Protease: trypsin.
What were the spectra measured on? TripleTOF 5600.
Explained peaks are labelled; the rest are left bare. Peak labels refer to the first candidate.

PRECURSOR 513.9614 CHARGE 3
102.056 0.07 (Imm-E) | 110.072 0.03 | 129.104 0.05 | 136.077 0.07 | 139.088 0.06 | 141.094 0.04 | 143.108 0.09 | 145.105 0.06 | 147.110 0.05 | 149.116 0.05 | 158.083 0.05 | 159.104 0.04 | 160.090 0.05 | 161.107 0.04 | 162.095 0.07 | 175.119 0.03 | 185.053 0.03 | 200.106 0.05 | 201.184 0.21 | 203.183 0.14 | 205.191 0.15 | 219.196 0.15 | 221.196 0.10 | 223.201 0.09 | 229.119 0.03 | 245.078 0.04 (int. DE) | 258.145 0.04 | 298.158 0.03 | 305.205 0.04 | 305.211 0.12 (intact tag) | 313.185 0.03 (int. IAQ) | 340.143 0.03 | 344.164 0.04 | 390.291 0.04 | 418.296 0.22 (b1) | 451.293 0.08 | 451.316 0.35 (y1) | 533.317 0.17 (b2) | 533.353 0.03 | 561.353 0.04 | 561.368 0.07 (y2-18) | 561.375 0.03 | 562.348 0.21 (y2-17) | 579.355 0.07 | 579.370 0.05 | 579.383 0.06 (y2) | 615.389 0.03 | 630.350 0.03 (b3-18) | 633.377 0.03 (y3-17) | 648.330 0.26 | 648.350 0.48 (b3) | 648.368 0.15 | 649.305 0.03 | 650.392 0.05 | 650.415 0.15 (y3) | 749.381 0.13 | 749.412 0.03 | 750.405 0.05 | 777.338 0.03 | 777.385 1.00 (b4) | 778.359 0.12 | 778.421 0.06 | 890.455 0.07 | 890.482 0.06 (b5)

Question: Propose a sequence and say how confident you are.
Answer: (itraq8)-LDDEIAQK(itraq8)
Posterior probability: 99%

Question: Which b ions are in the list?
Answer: b1, b2, b3, b4 and b5.

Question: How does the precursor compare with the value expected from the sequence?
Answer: Compared with the calculated m/z (513.9661), the error amounts to -9.2 ppm.